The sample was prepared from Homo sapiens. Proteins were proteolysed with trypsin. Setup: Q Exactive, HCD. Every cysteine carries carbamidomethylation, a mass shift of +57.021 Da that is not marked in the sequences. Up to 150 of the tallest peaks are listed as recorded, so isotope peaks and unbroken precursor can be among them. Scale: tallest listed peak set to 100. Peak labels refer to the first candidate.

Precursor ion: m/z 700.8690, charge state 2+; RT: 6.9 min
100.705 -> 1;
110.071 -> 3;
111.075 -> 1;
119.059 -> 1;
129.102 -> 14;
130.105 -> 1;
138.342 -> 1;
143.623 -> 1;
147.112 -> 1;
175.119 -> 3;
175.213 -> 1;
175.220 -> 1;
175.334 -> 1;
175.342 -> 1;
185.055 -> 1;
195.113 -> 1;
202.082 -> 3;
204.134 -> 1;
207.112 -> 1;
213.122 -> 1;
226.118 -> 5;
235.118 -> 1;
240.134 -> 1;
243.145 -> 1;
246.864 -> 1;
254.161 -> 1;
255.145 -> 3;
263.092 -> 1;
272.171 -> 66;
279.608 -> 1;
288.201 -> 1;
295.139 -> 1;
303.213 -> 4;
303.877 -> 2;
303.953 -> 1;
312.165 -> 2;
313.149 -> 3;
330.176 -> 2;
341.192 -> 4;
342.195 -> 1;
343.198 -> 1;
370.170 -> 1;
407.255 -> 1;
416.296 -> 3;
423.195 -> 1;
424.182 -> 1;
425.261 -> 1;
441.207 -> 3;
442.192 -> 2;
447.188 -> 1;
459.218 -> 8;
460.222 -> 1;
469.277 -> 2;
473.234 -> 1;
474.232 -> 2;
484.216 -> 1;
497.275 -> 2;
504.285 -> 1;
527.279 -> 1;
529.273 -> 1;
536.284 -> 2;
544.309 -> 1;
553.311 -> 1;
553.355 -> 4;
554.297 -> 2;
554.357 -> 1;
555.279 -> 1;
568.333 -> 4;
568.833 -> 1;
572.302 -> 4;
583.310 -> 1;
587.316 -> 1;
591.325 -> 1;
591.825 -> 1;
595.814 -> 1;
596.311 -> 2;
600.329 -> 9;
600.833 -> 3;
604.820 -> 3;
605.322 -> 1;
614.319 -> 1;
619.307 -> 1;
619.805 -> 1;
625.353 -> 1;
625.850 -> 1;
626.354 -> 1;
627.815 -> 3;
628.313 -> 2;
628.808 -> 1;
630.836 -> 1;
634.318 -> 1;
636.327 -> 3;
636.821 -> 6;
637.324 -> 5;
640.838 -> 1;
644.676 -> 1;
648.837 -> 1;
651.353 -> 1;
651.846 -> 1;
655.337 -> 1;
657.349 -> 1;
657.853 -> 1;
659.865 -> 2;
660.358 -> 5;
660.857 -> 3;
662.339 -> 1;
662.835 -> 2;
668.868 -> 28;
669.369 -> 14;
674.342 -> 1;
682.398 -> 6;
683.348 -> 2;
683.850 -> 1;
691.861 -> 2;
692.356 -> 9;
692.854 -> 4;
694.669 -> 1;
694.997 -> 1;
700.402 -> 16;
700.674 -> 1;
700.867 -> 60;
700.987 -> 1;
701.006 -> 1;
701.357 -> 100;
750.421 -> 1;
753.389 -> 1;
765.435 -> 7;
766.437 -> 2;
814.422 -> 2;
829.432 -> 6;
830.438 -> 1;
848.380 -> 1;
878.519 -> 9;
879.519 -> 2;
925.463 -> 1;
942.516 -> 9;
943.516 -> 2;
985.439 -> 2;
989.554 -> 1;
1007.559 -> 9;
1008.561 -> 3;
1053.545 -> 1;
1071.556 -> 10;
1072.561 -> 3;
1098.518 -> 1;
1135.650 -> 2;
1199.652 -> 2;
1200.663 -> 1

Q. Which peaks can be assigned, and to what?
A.
700.867  prec++
668.868  prec-CH4SO++
129.102  y1-H2O
669.369  prec-CH4SO++ 13C
1071.556  y8
1007.559  y8-CH4SO
600.329  y9++
692.356  prec-NH3++
878.519  y7-CH4SO
942.516  y7
459.218  b4
765.435  y6-CH4SO
829.432  y6
682.398  y5
568.333  y9-CH4SO++
572.302  b5
303.213  y2
692.854  prec-NH3++ 13C
553.355  y4
1072.561  y8 13C
202.082  b2
110.071  Imm-H
441.207  b4-H2O
600.833  y9++ 13C
1008.561  y8-CH4SO 13C
416.296  y3
627.815  b10++
313.149  b3-NH3
628.313  b10++ 13C
691.861  prec-H2O++
536.284  y8++
330.176  b3
943.516  y7 13C
554.297  b5-H2O
1199.652  y9
879.519  y7-CH4SO 13C
442.192  b4-NH3
766.437  y6-CH4SO 13C
985.439  b8
1135.650  y9-CH4SO
312.165  b3-H2O
544.309  a5
657.349  y10++
1053.545  y8-H2O
830.438  y6 13C
619.307  b10-NH3++
1098.518  b9
504.285  y8-CH4SO++
554.357  y4 13C
527.279  y8-H2O++
655.337  b6-CH4SO
591.325  y9-H2O++
625.850  y10-CH4SO++ 13C
568.833  y9-CH4SO++ 13C
625.353  y10-CH4SO++
848.380  b7
147.112  y1
1200.663  y9 13C
648.837  y10-NH3++
185.055  b2-NH3
657.853  y10++ 13C
626.354  y10-CH4SO++ 13C2
130.105  y1-H2O 13C
484.216  b8-H2O++
591.825  y9-H2O++ 13C
460.222  b4 13C
555.279  b5-NH3
619.805  b10-NH3++ 13C
111.075  Imm-H 13C

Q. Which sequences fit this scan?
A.
  SNKEIM[+15.9949]EHIRK | 99%

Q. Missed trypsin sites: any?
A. Count: 2. Location: after K3 and R10.